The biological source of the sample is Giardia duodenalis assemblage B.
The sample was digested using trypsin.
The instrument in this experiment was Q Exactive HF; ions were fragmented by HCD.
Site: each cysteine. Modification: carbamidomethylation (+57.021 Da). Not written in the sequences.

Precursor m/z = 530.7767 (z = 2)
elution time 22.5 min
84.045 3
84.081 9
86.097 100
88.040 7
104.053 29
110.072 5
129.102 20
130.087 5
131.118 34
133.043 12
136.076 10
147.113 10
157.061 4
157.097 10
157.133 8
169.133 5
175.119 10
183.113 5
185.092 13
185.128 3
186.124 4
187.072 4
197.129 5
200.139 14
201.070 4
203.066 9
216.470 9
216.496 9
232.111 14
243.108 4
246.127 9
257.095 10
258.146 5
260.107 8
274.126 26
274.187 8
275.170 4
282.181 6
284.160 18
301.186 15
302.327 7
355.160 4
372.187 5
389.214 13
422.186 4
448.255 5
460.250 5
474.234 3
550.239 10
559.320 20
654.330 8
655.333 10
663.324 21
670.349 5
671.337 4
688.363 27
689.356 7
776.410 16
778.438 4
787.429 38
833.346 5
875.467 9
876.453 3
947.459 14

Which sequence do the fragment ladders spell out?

The precursor at m/z 530.7767 with charge 2+ has a neutral mass of 1059.539 Da.

In the y series, reading runs from the C-terminus and begins at water plus a proton (19.018):
y1 147.113: +128.095 = K
y2 275.170: +128.057 = Q
y3 389.214: +114.044 = N
y5 559.320: +170.106 = a gap (could be A + V, or G + L/I, in either order)
y6 688.363: +129.043 = E
y7 787.429: +99.066 = V
y8 947.459: +160.030 = C(+57.02)
Remainder from the last y ion to MH+: 113.09 = L/I

Combined: LCVE[170.106]NQK. These steps give only the mass of each gap. L is written for L/I.

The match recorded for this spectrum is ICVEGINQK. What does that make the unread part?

- GI: calculated 170.106, observed 170.106
Its calculated mass is 1059.538 Da, and the precursor gives 1059.539.

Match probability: 0.99
Matched peaks: E-H2O immonium 84.045, K-NH3 immonium 84.081, L/I immonium 86.097, y1-H2O 129.102, y1-NH3 130.087, C(cam) immonium 133.043, y1 147.113, EG internal 187.072, CV-CO internal 232.111, NQ internal 243.108, a2 246.127, y2-NH3 258.146, CV internal 260.107, y2 275.170, y3-NH3 372.187, y3 389.214, y8++ 474.234, y5 559.320, b6-H2O 654.330, y6-H2O 670.349, y6-NH3 671.337, y6 688.363, y7 787.429, y8 947.459
Probable co-eluting peptide: SPVILQCSR [z=2] - y1 175.119, b2 185.092, b3 284.160, y4 550.239, y5 663.324, y6 776.410